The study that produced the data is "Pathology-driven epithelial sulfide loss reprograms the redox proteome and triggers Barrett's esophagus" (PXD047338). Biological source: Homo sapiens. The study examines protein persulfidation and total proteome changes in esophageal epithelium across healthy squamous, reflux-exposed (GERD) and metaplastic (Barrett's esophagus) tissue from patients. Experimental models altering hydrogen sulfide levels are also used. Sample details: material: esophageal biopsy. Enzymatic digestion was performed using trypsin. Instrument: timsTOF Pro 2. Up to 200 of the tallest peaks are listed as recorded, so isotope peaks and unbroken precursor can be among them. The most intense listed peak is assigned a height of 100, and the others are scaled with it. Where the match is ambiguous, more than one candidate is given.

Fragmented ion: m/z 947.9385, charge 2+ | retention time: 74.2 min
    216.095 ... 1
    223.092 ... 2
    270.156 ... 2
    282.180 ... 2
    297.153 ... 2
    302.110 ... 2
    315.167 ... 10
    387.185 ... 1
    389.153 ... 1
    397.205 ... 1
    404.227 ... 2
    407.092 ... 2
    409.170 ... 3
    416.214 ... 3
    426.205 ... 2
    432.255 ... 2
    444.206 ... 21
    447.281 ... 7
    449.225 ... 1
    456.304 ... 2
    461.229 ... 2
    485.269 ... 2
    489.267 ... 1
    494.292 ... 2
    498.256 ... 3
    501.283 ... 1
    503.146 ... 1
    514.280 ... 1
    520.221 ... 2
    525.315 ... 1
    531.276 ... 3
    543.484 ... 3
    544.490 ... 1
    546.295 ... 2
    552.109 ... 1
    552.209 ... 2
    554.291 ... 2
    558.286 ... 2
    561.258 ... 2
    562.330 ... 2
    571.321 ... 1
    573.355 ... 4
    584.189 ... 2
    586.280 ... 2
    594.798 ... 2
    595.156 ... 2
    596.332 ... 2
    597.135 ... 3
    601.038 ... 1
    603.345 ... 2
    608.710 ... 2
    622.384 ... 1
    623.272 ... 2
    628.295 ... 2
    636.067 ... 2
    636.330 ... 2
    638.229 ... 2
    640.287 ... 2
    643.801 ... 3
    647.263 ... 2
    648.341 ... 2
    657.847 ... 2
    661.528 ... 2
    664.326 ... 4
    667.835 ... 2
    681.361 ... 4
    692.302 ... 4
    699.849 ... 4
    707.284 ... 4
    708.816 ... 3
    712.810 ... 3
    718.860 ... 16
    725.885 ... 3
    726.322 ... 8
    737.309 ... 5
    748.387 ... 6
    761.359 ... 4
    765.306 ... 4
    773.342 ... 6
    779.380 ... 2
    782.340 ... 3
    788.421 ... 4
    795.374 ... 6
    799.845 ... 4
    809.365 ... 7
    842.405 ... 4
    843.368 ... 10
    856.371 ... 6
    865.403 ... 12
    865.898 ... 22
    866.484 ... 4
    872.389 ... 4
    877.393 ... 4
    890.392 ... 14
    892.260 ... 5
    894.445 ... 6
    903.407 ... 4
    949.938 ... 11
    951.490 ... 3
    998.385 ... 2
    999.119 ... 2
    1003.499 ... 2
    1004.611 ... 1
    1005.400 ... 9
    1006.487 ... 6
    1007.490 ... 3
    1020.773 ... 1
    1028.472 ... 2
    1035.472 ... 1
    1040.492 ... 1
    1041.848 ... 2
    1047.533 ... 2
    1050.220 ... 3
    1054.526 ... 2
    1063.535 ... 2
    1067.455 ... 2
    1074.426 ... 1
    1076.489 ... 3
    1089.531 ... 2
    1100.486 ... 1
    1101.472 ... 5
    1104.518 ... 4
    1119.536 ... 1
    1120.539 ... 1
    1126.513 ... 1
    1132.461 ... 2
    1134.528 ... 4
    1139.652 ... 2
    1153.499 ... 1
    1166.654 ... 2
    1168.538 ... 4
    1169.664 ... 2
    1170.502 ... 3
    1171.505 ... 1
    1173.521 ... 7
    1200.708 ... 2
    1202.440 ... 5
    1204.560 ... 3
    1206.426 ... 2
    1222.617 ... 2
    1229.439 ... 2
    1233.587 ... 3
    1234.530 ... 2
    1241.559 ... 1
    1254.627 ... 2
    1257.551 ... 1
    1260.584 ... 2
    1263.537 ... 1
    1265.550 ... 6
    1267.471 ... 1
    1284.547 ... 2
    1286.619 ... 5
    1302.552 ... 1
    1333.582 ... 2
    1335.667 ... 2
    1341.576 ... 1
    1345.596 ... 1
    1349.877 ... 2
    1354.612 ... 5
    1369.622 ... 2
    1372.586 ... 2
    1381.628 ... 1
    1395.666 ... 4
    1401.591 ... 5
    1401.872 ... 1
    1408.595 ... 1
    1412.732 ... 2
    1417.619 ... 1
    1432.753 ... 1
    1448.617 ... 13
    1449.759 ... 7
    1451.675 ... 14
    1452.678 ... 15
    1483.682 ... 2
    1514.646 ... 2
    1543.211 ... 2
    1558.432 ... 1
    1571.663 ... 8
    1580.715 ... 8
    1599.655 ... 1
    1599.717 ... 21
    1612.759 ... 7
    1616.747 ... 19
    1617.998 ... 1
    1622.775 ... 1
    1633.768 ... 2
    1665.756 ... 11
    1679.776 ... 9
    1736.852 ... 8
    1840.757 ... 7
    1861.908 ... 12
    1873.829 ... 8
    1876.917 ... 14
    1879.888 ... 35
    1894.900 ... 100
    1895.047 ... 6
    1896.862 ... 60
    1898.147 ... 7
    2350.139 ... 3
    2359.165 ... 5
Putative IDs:
* SQVEPADYKADEDPALF [almost certain]
Chemical formula: C84H123N19O31; Monoisotopic mass: 1893.8632 Da; Precursor mass error: -0.4 ppm; Backbone bonds with an ion: 13 of 16; From protein: Phosphatidylinositol transfer protein beta isoform (PITPNB, P48739); Location: 147-163; Organism: Homo sapiens; Specificity: one end was not made by the enzyme; Stretches of unproven order: S1-Q2, A6-D7, A15-L16
Peak labels:
216.095  b2
297.153  b3-H2O
315.167  b3
416.214  a4
426.205  b4-H2O
444.206  b4
773.342  b14++
782.340  y14-NH3++
799.845  b15-H2O++
865.403  b16++
865.898  b16++ isotope
872.389  b8-H2O
877.393  y8
890.392  b8
1089.531  b10
1168.538  y10
1204.560  b11
1265.550  y11-H2O
1333.582  b12
1354.612  y12
1448.617  b13
1451.675  y13
1452.678  y13 isotope
1580.715  y14
1599.655  b15-NH3
1679.776  y15